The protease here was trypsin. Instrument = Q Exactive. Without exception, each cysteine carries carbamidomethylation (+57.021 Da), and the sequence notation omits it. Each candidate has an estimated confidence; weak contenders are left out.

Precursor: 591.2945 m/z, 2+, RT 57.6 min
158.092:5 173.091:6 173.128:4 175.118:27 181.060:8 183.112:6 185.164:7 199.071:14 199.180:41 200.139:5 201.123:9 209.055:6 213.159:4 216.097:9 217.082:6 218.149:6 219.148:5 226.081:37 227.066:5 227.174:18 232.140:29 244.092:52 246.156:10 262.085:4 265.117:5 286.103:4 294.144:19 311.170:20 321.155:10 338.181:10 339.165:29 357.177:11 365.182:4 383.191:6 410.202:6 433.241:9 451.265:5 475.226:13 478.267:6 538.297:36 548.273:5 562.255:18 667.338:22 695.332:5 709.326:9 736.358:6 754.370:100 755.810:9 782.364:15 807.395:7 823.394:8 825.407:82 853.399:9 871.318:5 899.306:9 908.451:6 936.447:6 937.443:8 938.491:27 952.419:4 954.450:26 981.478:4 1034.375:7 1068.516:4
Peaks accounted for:
m/z 175.118: y1 +R
m/z 338.181: y2 +Y
m/z 451.265: y3 +L
m/z 538.297: y4 +S
m/z 667.338: y5 +E
m/z 754.370: y6 +S
m/z 825.407: y7 +A
m/z 938.491: y8 +L
m/z 244.092: b2 +EN
m/z 357.177: b3 +L
m/z 158.092: y1-17
m/z 321.155: y2-17
m/z 736.358: y6-18
m/z 807.395: y7-18
m/z 226.081: b2-18
m/z 227.066: b2-17
m/z 339.165: b3-18
m/z 410.202: b4-18
m/z 216.097: a2
m/z 173.128: int. SL-28
m/z 183.112: int. SL-18
m/z 199.071: int. SE-18
m/z 201.123: int. SL
m/z 217.082: int. SE
Call: ENLASESLYR
Est. probability: 0.99
PTMs: none
Formula: C50H80N14O19
Mass error: +1.7 ppm
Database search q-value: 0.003
Neutral mass: 1180.574 Da